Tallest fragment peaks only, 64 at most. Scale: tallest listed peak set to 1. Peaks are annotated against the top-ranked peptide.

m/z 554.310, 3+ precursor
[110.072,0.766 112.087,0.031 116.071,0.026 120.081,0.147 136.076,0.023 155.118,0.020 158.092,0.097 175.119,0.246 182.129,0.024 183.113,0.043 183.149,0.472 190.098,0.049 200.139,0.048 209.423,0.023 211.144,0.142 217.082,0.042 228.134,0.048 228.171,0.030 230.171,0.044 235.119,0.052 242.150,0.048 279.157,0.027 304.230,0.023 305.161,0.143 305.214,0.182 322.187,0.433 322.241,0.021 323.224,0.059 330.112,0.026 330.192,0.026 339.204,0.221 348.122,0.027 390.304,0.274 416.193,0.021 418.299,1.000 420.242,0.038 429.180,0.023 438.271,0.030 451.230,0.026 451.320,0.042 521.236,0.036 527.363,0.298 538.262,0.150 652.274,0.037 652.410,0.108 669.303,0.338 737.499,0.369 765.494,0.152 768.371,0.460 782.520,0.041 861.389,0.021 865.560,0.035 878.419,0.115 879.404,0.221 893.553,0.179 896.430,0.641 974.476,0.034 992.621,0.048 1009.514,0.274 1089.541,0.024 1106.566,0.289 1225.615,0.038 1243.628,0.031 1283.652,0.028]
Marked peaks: 175.12 [y1] | 322.19 [y2] | 451.23 [y3] | 538.26 [y4] | 669.30 [y5] | 768.37 [y6] | 896.43 [y7] | 1009.51 [y8] | 1106.57 [y9] | 1243.63 [y10] | 418.30 [b1] | 652.41 [b3] | 765.49 [b4] | 893.55 [b5] | 992.62 [b6] | 158.09 [y1-NH3] | 305.16 [y2-NH3] | 521.24 [y4-NH3] | 652.27 [y5-NH3] | 878.42 [y7-H2O] | 879.40 [y7-NH3] | 1089.54 [y9-NH3] | 1225.62 [y10-H2O] | 438.27 [b5-H2O++] | 390.30 [a1] | 527.36 [a2] | 737.50 [a4] | 865.56 [a5] | 183.15 [int. PL-CO] | 200.14 [int. QV-CO] | 211.14 [int. PL] | 217.08 [int. SE] | 228.13 [int. QV] | 235.12 [int. HP] | 242.15 [int. LQ] | 330.11 [int. MSE-H2O] | 339.20 [int. PLQ] | 348.12 [int. MSE] | 110.07 [imm(H)] | 112.09 [imm(R-NH3)] | 120.08 [imm(F)] | 305.21 [whole tag]
Suggested sequence: (+304.21)-IHPLQVMSEFR
Confidence: very strong
PTMs: a TMTpro tag on the N-terminus
Molecular formula: C69[13C]7H122N18[15N]2O19S
Monoisotopic mass: 1659.9091 Da
Cleavages seen: 10 of 10
Protein: Catenin alpha-3 (CTNNA3, Q9UI47)
Precursor neutral mass: 1659.908 Da
Order taken from the database: none

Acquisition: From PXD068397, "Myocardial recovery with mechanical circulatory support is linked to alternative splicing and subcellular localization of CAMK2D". The sample material stems from Homo sapiens. Digestion of the proteins employed trypsin. MS used: Q Exactive HF-X. Note that fragments of known charge are reported as if singly charged.